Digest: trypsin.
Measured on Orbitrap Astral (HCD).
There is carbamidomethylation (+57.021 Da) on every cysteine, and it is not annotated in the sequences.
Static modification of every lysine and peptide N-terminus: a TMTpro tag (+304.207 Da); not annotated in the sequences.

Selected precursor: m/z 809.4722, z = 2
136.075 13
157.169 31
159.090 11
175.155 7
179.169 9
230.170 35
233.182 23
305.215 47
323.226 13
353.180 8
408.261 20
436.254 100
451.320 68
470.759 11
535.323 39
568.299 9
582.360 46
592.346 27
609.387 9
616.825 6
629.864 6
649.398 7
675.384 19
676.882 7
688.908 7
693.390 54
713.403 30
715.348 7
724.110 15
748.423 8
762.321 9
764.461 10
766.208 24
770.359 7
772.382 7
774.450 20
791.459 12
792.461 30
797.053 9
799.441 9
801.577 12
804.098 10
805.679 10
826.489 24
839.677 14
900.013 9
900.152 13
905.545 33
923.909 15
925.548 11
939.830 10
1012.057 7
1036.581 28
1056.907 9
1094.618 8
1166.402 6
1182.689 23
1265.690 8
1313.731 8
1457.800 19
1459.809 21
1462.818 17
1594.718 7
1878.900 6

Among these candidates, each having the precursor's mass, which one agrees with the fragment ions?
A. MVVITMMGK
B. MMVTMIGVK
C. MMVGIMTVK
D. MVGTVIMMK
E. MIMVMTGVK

D

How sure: 99%
Marked peaks: 305.22 = whole tag, 408.26 = a1, 436.25 = b1, 451.32 = y1, 535.32 = b2, 582.36 = y2, 592.35 = b3, 675.38 = b4-H2O, 693.39 = b4, 713.40 = y3, 764.46 = a5, 774.45 = b5-H2O, 792.46 = b5, 826.49 = y4, 905.55 = b6, 925.55 = y5, 1036.58 = b7, 1182.69 = y8